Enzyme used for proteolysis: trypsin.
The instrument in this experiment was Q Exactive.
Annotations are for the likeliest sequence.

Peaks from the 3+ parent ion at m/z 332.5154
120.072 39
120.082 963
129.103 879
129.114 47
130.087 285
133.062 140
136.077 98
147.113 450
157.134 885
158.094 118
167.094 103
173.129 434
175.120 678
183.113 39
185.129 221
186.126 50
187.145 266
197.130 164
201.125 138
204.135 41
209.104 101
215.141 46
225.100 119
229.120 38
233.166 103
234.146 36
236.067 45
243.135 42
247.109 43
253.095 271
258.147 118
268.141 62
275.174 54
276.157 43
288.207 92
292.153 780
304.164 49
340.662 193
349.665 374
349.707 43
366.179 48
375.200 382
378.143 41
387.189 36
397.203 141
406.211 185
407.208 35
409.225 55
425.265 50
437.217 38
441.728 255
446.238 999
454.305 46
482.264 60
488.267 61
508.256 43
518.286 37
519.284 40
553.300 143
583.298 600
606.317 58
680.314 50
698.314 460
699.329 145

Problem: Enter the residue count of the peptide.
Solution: 9 amino acid residues.

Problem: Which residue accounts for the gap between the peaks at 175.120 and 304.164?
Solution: The spacing comes out at 129.044. That corresponds to glutamate (E), residue mass 129.043.

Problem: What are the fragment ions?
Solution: 175.120 y1 +R | 304.164 y2 +E | 375.200 y3 +A | 446.238 y4 +A | 583.298 y5 +H | 292.153 y5++ | 349.665 y6++ +D | 406.211 y7++ +L | 441.728 y8++ +A | 185.129 b2 +IA | 158.094 y1-NH3 | 680.314 y6-H2O | 340.662 y6-H2O++ | 397.203 y7-H2O++ | 157.134 a2 | 201.125 LD-CO internal | 209.104 HA internal | 225.100 DH-CO internal | 229.120 LD internal | 253.095 DH internal | 366.179 LDH internal | 437.217 ALDH internal | 129.114 immonium R

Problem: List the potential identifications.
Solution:
  IALDHAAER (99%)